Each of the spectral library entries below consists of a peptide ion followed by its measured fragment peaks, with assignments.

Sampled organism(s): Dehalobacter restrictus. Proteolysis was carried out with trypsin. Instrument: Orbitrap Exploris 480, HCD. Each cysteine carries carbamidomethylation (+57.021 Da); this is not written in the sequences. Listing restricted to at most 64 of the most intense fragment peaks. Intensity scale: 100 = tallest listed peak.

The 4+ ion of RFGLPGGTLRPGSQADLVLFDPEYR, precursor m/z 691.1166
  110.0711|2
  120.0806|18 immonium F
  129.1022|4
  136.0755|11 immonium Y
  141.1021|7
  147.1126|3
  155.0813|3 internal-PG
  169.0970|10
  175.1189|7 y1
  185.1648|4 internal-LV-CO
  201.1235|3 internal-DL-CO
  213.1599|3 internal-LV
  229.1187|2 internal-DL
  233.1651|5 internal-LF-CO
  240.1346|4
  244.1659|2
  254.1499|2
  261.1601|2 internal-LF
  282.6427|4 y4(2+)
  304.1609|2
  317.2180|2
  321.1555|2 y2-NH3
  327.1664|2
  338.1823|11 y2
  410.2032|2
  445.2771|2
  474.2827|5 b4
  516.2418|2
  528.3087|9 b10(2+)
  531.6147|3
  544.3453|2
  547.2516|3 y4-NH3
  556.2351|3 internal-PGSQAD
  564.2771|65 y4
  565.7430|3
  615.3459|2
  630.2841|3
  647.8724|2
  648.8642|4 b13(2+)
  656.8772|9
  657.4344|2
  674.3869|2
  679.3038|14 y5
  683.3917|2
  712.8918|7 b14(2+)
  748.4117|4 b15(2+)
  769.9311|2
  772.4615|4
  797.4114|5 b16-NH3(2+)
  805.9225|100 b16(2+)
  826.3707|25 y6
  843.4928|15
  862.4648|37 b17(2+)
  898.0023|16
  911.9989|29 b18(2+)
  939.4541|25 y7
  954.5435|5
  956.5781|9
  968.5423|7 b19(2+)
  1038.5217|6 y8
  1057.6244|9
  1130.4778|4
  1144.6567|12
  1215.6938|11
Estimated confidence: confident, 99%